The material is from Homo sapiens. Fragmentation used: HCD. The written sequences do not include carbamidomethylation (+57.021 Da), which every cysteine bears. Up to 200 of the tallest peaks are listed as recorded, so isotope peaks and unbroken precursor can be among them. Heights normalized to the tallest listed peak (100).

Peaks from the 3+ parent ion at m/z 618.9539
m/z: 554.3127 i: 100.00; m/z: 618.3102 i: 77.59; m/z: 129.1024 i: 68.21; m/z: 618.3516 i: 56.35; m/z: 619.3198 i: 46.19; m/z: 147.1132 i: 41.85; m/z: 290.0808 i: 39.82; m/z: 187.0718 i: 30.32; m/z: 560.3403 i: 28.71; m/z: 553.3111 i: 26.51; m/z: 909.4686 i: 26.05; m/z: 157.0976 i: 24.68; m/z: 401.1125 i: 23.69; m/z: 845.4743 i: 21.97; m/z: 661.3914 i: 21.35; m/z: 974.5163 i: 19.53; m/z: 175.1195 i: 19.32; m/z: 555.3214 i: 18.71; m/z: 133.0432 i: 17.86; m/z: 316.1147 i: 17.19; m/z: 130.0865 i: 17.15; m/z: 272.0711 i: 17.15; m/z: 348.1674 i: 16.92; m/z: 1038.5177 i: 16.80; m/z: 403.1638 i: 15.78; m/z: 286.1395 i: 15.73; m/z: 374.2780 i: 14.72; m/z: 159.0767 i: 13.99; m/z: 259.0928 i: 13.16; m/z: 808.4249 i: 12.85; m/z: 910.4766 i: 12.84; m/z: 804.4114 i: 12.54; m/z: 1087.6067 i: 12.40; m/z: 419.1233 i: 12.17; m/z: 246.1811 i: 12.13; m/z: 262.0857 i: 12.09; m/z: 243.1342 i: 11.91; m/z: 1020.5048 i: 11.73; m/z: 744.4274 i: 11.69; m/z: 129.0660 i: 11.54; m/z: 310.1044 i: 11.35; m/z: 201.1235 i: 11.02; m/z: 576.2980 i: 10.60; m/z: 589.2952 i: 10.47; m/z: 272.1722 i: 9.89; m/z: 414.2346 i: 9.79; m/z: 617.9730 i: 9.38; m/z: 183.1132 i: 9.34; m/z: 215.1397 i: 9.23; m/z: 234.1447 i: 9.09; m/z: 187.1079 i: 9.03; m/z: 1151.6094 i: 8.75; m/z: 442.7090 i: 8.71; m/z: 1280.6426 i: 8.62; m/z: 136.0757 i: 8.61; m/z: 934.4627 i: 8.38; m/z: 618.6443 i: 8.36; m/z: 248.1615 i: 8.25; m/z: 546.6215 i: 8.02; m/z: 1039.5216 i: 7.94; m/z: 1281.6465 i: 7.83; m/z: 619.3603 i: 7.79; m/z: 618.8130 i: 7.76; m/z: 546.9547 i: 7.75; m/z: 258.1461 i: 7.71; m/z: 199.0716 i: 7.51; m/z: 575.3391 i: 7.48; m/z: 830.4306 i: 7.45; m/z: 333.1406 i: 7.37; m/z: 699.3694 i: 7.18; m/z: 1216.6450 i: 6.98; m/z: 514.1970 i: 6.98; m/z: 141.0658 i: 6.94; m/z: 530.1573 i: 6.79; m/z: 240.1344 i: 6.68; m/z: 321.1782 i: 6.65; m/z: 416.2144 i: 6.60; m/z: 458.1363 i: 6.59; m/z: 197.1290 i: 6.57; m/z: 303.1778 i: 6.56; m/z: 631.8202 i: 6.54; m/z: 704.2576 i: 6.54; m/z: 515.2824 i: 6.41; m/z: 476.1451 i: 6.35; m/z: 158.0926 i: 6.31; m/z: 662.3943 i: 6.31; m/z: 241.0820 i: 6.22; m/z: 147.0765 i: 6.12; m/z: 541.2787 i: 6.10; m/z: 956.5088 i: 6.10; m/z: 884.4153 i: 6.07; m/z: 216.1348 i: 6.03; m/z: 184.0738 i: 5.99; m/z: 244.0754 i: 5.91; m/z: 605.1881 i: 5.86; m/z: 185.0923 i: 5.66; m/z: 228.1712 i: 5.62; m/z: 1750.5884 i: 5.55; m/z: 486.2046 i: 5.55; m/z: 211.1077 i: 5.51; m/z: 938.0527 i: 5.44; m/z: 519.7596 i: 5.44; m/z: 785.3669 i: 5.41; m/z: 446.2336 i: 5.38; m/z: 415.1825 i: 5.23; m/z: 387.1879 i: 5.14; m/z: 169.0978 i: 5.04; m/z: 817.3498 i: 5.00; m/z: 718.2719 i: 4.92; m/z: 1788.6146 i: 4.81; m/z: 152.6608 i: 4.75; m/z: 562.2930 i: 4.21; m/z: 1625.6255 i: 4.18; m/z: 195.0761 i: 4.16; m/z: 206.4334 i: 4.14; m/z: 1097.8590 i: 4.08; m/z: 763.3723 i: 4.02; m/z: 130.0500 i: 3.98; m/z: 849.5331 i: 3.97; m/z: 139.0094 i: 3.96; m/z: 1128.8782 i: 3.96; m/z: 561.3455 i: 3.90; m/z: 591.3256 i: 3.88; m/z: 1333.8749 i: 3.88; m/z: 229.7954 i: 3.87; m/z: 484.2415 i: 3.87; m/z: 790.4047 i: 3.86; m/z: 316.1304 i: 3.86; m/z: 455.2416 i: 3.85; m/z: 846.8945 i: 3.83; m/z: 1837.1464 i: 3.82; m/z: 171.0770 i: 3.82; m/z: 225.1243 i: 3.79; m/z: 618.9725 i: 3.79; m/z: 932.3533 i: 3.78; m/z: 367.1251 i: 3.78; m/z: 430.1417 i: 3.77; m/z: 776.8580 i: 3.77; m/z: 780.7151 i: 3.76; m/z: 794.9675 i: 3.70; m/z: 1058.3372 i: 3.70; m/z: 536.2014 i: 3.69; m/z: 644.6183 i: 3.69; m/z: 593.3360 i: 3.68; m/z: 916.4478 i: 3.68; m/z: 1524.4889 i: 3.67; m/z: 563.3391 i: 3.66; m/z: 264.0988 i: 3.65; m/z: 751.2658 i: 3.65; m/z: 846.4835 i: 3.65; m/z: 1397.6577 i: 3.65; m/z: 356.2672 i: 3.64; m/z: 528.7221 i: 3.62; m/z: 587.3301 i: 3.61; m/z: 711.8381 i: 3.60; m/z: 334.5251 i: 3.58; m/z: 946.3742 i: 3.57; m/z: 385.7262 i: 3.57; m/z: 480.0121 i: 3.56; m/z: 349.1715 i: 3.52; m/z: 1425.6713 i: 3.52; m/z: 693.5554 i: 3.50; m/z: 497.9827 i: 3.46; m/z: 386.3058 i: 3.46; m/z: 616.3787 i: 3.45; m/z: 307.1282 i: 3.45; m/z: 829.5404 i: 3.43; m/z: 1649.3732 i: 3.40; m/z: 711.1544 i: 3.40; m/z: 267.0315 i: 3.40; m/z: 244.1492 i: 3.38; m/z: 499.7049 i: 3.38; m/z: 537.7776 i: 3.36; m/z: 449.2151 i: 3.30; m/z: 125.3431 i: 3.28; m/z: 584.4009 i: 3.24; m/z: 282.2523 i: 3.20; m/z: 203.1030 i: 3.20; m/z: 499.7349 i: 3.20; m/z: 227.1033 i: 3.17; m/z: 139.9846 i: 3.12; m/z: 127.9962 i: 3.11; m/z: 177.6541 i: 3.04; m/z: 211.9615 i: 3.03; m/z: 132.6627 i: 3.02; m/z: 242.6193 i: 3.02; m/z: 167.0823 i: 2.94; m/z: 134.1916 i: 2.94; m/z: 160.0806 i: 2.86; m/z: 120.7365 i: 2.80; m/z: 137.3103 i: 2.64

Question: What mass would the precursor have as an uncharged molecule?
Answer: Multiplying (m/z − 1.00728) by 3 gives a neutral mass of 1853.840 Da.

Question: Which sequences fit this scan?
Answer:
1) VGEECELETM[Oxidation]TGEKVK, confident

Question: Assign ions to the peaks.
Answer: 147.1132 (y1) | 246.1811 (y2) | 374.2780 (y3) | 560.3403 (y5) | 661.3914 (y6) | 808.4249 (y7) | 909.4686 (y8) | 455.2416 (y8^2) | 1038.5177 (y9) | 519.7596 (y9^2) | 1151.6094 (y10) | 576.2980 (y10^2) | 1280.6426 (y11) | 785.3669 (y13^2) | 157.0976 (b2) | 286.1395 (b3) | 415.1825 (b4) | 704.2576 (b6) | 817.3498 (b7) | 946.3742 (b8) | 130.0865 (y1-NH3) | 228.1712 (y2-H2O) | 356.2672 (y3-H2O) | 744.4274 (y7-CH4SO) | 790.4047 (y7-H2O) | 845.4743 (y8-CH4SO) | 446.2336 (y8-H2O^2) | 974.5163 (y9-CH4SO) | 1020.5048 (y9-H2O) | 1087.6067 (y10-CH4SO) | 1216.6450 (y11-CH4SO) | 631.8202 (y11-H2O^2) | 711.8381 (y12-H2O^2) | 776.8580 (y13-NH3^2) | 129.1024 (a2) | 258.1461 (a3) | 387.1879 (a4) | 316.1147 (internal GEE) | 401.1125 (internal EEC-H2O) | 403.1638 (internal CEL) | 414.2346 (internal GEKV) | 416.2144 (internal TGEK) | 419.1233 (internal EEC) | 476.1451 (internal GEEC) | 133.0432 (imm. C(cam)) | 561.3455 (y5 isotope) | 662.3943 (y6 isotope) | 846.4835 (y8-CH4SO isotope) | 910.4766 (y8 isotope) | 1039.5216 (y9 isotope) | 1281.6465 (y11 isotope)

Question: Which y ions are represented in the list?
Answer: y1, y2, y3, y5, y6, y7, y8, y9, y10, y11 and y13.